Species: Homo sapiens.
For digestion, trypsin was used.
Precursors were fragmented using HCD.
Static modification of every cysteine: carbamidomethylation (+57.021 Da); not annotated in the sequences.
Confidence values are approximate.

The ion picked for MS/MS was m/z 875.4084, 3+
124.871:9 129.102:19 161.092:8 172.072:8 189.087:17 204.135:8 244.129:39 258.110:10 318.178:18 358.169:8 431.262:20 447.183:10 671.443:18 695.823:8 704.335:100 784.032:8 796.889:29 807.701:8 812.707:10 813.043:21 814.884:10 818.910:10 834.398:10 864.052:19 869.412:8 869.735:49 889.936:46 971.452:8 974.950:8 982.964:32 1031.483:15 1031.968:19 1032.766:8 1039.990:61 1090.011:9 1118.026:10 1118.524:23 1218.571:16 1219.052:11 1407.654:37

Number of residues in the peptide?
25 amino acid residues.

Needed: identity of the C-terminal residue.
Lysine (K)

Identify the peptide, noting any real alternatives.
1. STSNGVNGEWGKPPNQHSNSDINGK (0.99)

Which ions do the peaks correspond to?
ion	m/z
y2	204.135
y3	318.178
y4	431.262
y8	834.398
y9	971.452
y13	1407.654
y13^2	704.335
y15^2	796.889
y16^2	889.936
y18^2	982.964
y19^2	1039.990
y21^2	1118.026
y23^2	1218.571
b2	189.087
b5	447.183
y1-18	129.102
y13-17^2	695.823
y19-17^2	1031.483
b3-18	258.110
a2	161.092
prec-18^3	869.412
prec-17^3	869.735
int. NG	172.072
int. SNGV	358.169
y21^2+i	1118.524

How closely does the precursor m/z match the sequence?
By calculation the m/z is 875.4076, which means an error of +0.9 ppm.

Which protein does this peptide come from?
Trinucleotide repeat-containing gene 6C protein (TNRC6C, Q9HCJ0), residues 544 to 568.

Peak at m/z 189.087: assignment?
The peak at m/z 189.087 belongs to b2, i.e. the first 2 residues (ST), charge 1+.

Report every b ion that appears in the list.
b2 and b5.